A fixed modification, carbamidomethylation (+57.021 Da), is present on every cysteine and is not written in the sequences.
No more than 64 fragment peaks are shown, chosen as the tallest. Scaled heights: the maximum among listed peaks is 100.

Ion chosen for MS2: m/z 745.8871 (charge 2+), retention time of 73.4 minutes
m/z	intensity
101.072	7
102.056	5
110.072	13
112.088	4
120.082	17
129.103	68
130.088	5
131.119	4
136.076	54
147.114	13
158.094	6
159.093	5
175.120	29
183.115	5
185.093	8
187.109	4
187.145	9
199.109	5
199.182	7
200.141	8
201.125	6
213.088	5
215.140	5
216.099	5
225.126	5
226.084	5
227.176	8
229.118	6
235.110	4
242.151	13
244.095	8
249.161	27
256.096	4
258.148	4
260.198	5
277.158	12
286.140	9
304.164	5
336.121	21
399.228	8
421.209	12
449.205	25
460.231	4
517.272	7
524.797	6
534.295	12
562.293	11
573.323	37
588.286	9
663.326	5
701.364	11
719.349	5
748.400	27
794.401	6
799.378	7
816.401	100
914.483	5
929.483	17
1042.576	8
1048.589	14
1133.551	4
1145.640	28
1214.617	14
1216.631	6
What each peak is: 175.120 [y1], 719.349 [y7], 816.401 [y8], 929.483 [y9], 1042.576 [y10], 1214.617 [y12], 277.158 [b2], 449.205 [b4], 562.293 [b5], 158.094 [y1-17], 799.378 [y8-17], 249.161 [a2], 421.209 [a4], 534.295 [a5], 286.140 [int GDI], 336.121 [int YGD], 399.228 [int GDII], 112.088 [immonium R-17], 136.076 [immonium Y]
Hits:
* IYGDIIPSANGTNR (90%)
Molecular formula: C64H103N19O22; Monoisotopic mass: 1489.7525 Da; Precursor mass error: +4.8 ppm; Bond coverage: 6 of 13; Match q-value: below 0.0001; Taxon: Candida albicans; Measured neutral mass: 1489.760 Da

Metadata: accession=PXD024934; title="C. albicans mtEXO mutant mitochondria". Organism of origin: Candida albicans. Isolated mitochondria; filter-aided sample preparation with trypsin digestion on 30 kDa spin filters; LC-MS/MS on an LTQ Orbitrap Elite. Sample conditions: material: isolated mitochondria; extract: FASP trypsin digest. The protease used was trypsin. The instrument in this experiment was LTQ Orbitrap Elite; ions were fragmented by HCD.